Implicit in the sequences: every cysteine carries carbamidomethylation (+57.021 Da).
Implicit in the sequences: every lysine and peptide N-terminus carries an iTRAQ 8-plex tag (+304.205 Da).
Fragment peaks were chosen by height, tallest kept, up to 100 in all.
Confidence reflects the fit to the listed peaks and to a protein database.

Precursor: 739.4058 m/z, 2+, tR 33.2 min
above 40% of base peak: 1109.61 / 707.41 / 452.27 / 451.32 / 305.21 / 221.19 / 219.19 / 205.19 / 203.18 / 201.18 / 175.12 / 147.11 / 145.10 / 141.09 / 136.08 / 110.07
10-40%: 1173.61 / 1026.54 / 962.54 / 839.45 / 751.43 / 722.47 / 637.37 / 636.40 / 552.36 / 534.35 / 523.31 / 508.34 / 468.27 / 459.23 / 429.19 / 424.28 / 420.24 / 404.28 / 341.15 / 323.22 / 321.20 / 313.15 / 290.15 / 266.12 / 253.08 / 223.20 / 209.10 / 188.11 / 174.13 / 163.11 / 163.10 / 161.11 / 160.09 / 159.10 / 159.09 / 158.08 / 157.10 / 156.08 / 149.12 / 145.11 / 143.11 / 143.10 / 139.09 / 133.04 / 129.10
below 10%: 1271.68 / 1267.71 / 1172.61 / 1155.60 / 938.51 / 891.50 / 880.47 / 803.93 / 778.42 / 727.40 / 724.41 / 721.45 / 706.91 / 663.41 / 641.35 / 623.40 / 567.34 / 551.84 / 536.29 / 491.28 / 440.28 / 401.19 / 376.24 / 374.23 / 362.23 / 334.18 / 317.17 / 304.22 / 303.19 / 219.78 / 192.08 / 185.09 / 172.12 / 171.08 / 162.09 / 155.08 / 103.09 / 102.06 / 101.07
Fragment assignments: [(102.06, "Imm-E"), (424.28, "a1"), (451.32, "y1"), (523.31, "b2"), (534.35, "y2-CH4SO"), (636.40, "b3"), (707.41, "precursor-CH4SO^2"), (727.40, "y3"), (751.43, "b4"), (778.42, "y4-CH4SO"), (880.47, "b5"), (962.54, "y6-CH4SO"), (1026.54, "y6")]
Possible peptides:
1) FAIDEM[+15.9949]K: fairly confident
Modifications: oxidation on M6
Chemical formula: C52[13C]14H108N14[15N]2O19S
Mass error: -9.3 ppm
Matched intensity: 14%
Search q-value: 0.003
Protein match: MAM and LDL-receptor class A domain-containing protein 1 (C7M84_003985, A0A3R7P772)
Residues: 1144-1150
Species: Penaeus vannamei
Measured neutral mass: 1476.797 Da
Residues the ladder does not order: none

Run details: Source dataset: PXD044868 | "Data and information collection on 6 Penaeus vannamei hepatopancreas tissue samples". The material is from Penaeus vannamei. Conditions of this sample: material: hepatopancreas; treatment: white spot syndrome virus infection; time: 12 h post infection. enzyme=trypsin. Instrument of acquisition: Q Exactive HF.